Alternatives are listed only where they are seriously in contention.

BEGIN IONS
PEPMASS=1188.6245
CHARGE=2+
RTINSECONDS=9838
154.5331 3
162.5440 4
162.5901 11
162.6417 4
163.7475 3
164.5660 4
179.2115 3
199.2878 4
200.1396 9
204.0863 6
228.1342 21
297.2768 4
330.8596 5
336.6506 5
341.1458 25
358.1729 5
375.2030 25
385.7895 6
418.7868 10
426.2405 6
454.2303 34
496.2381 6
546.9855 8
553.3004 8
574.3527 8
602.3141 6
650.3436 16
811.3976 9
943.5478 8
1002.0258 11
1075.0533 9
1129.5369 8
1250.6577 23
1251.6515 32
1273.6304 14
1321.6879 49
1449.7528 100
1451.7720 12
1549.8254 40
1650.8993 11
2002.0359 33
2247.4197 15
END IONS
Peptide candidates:
* NLFPENLVQAC(cam)FQQIQTVVK, probability 90%
Mods: carbamidomethylation on C11
Intensity explained: 64%
Bonds covered: 7 of 19
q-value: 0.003
Order not fixed by the main ion series: N1-L2, P4-V8, C11-F12, Q13-I15, Q16-K20
Peak annotations:
y5	574.3527
y8	943.5478
y10	1250.6577
y11	1321.6879
y12	1449.7528
y17	2002.0359
y18++	1075.0533
b2	228.1342
b3	375.2030
b3-NH3	358.1729
b7-NH3	811.3976
a2	200.1396
PEN internal	341.1458
PENL internal	454.2303
PENLV internal	553.3004
y10 isotope	1251.6515

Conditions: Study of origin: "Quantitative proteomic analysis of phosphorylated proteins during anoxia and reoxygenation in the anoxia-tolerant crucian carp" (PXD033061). The sample analysed here came from Carassius carassius. Protein digestion was performed with trypsin. Spectrometer: Q Exactive.